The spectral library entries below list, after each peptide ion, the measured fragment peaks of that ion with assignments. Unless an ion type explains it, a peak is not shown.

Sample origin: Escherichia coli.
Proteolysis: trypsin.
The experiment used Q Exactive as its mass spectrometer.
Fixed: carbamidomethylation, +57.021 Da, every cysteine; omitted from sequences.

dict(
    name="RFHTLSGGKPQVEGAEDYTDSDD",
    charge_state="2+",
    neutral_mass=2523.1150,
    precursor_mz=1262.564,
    mz_values=[984.536, 1540.592, 1437.758, 1254.059, 905.447, 655.366, 1308.717, 1095.017, 1196.047, 1253.567, 1209.647, 441.236, 1280.721, 304.176, 715.241, 856.441, 1809.884, 742.397, 967.512, 552.177, 226.118, 799.419, 1087.360, 1565.821, 542.282, 986.976, 1216.412, 1694.866, 847.935, 325.187, 1494.782, 1522.576, 454.230, 697.232, 1869.768, 783.410, 1037.499, 627.374, 1409.768, 1028.502, 724.385, 1315.474, 380.144, 830.273, 896.443, 451.129, 1081.586],
    intensity_values=[100, 30, 23, 22, 18, 17, 17, 15, 14, 12, 11, 10, 10, 10, 9, 9, 9, 9, 8, 8, 7, 7, 6, 6, 6, 6, 6, 5, 5, 5, 4, 4, 4, 4, 4, 4, 4, 4, 3, 3, 3, 3, 3, 3, 3, 3, 3],
    assignment=["b9", "y14", "b13", "p-NH3++", "b17++", "b5", "b12", "b20++", "b22++", "p-H2O++", "b11", "b3", "a12", "b2", "y6", "b8", "b17", "b6", "b9-NH3", "y5", "internal PQ", "b7", "y10", "b15", "b4", "b18++", "y11", "b16", "b16++", "internal PQV", "b14", "y14-H2O", "internal PQVE", "y6-H2O", "y18", "b15++", "b19++", "a5", "a13", "b19-H2O++", "b6-H2O", "y12", "internal DYT", "y7", "b17-H2O++", "y4", "b10"]
)
P(correct): 99%

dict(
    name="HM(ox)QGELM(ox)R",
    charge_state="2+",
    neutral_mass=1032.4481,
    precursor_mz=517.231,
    mz_values=[110.072, 86.097, 221.103, 175.119, 832.402, 101.071, 285.101, 685.361, 84.045, 104.053, 112.087, 749.361, 557.302, 896.390],
    intensity_values=[100, 28, 13, 11, 8, 7, 7, 6, 6, 3, 3, 2, 2, 2],
    assignment=["H immonium", "L/I immonium", "b2-CH4SO", "y1", "y7-CH4SO", "Q immonium", "b2", "y6-CH4SO", "E-H2O immonium", "M immonium", "R-NH3 immonium", "y6", "y5-CH4SO", "y7"]
)
P(correct): 99%

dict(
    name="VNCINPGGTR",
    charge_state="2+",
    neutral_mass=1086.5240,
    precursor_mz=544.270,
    mz_values=[487.262, 601.304, 86.097, 214.118, 133.043, 714.390, 874.419, 374.149, 246.127, 197.092, 175.119, 275.080, 186.123, 388.164, 988.457, 87.056, 274.122, 346.154, 584.276, 357.123, 470.236, 112.087, 390.210, 247.085, 158.092, 502.204, 333.188],
    intensity_values=[100, 77, 58, 52, 51, 51, 51, 35, 29, 28, 24, 23, 15, 12, 9, 8, 8, 7, 4, 4, 4, 4, 3, 3, 3, 3, 2],
    assignment=["y5", "y6", "L/I immonium", "b2", "C(cam) immonium", "y7", "y8", "b3", "internal CI-CO", "b2-NH3", "y1", "internal NC", "a2", "internal NCI", "y9", "N immonium", "internal CI", "a3", "y6-NH3", "b3-NH3", "y5-NH3", "R-NH3 immonium", "y4", "internal NC-CO", "y1-NH3", "internal NCIN", "y3"]
)
P(correct): 99%

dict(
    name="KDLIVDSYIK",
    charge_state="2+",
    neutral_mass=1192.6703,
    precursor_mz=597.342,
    mz_values=[84.081, 129.102, 86.097, 147.113, 136.075, 130.086, 724.386, 1065.578, 101.108, 244.129, 229.118, 510.291, 226.119, 227.103, 260.197, 837.471, 342.203, 357.215],
    intensity_values=[100, 54, 50, 23, 13, 12, 10, 10, 9, 9, 8, 4, 4, 3, 3, 3, 3, 2],
    assignment=["K-NH3 immonium", "y1-H2O", "L/I immonium", "y1", "Y immonium", "y1-NH3", "y6", "y9", "a1", "b2", "internal DL", "y4", "b2-H2O", "b2-NH3", "y2", "y7", "internal DLI", "b3"]
)
P(correct): 99%